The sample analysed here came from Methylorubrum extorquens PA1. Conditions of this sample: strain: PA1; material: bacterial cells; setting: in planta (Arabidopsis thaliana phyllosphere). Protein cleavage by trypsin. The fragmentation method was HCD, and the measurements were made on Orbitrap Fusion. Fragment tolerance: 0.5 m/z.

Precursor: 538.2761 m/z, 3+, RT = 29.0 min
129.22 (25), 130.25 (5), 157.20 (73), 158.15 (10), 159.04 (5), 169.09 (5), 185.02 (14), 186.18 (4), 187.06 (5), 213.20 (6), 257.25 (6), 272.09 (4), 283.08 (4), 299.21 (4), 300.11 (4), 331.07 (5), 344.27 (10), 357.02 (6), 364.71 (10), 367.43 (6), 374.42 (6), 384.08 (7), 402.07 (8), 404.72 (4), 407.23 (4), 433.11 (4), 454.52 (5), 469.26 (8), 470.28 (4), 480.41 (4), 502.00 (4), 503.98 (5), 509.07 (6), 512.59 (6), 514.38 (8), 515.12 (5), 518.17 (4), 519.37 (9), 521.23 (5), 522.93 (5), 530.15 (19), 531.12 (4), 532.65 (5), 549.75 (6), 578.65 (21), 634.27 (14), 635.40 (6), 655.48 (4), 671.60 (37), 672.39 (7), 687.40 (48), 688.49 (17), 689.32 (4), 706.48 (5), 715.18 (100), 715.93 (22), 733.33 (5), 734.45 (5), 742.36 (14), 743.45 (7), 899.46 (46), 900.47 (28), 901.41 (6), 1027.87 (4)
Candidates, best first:
1. ALSGEGAKPDPALC[Carbamidomethyl]AR (prob. 0.99)
PTMs: carbamidomethylation on C14
Elemental formula: C67H113N21O23S
Mass error: +1.6 ppm
Backbone bonds with an ion: 7 of 15
Observed mass: 1611.806 Da
Assigned peaks:
m/z 519.37: y4
m/z 687.40: y6
m/z 344.27: y6++
m/z 899.46: y8
m/z 514.38: y9++
m/z 578.65: y11++
m/z 671.60: y13++
m/z 715.18: y14++
m/z 185.02: b2
m/z 272.09: b3
m/z 157.20: a2
m/z 634.27: y12-H2O++ or y12-NH3++
m/z 688.49: y6 isotope
m/z 900.47: y8 isotope